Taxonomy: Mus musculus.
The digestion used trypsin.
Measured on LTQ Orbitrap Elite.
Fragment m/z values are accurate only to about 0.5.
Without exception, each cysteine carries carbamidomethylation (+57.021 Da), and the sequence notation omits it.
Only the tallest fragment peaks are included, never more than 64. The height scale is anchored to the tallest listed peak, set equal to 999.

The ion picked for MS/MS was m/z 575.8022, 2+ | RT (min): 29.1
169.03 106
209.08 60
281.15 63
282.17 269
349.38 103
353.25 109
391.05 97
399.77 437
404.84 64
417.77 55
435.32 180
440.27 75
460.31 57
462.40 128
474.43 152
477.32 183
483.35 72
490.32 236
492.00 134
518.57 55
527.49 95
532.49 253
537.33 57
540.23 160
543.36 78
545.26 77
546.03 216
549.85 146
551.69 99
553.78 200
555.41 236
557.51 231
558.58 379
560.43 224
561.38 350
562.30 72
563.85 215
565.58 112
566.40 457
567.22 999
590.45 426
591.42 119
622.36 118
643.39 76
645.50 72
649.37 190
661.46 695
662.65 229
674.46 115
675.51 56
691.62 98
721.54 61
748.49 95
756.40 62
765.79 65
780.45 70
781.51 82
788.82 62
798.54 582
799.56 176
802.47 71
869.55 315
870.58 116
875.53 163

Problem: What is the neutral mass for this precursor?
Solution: The neutral mass is 1149.590 Da, from (m/z − 1.00728) × 2.

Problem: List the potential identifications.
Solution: N[Ammonia-loss]ALAHALQSSR
Match confidence: probable

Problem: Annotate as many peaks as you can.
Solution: {"y(3)": 349.38, "y(4)": 477.32, "y(5)": 590.45, "y(6)": 661.46, "y(7)": 798.54, "y(7) 2+": 399.77, "y(8)": 869.55, "y(8) 2+": 435.32, "y(9) 2+": 492.00, "y(10) 2+": 527.49, "b(2)": 169.03, "b(3)": 282.17, "b(4)": 353.25, "b(5)": 490.32, "b(6)": 561.38, "b(7)": 674.46, "b(8)": 802.47, "y(4)-NH3": 460.31, "y(6)-H2O": 643.39, "y(7)-H2O": 780.45, "y(7)-NH3": 781.51, "b(6)-H2O": 543.36, "prec-H2O 2+": 567.22, "b(6) isotope": 562.30, "y(5) isotope": 591.42, "y(6) isotope": 662.65, "b(7) isotope": 675.51, "y(7) isotope": 799.56, "y(8) isotope": 870.58}

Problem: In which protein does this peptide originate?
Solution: Myosin-2 (Myh2, G3UW82), residues 1334 to 1344; number of other genes with the same peptide: 4.

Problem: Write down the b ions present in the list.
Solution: b2, b3, b4, b5, b6, b7 and b8.

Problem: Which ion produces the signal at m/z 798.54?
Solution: m/z 798.54: y(7), the last 7 residues (HALQSSR), charge 1+.

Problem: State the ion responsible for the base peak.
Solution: That peak, m/z 567.22, is prec-H2O 2+: the whole peptide after loss of water.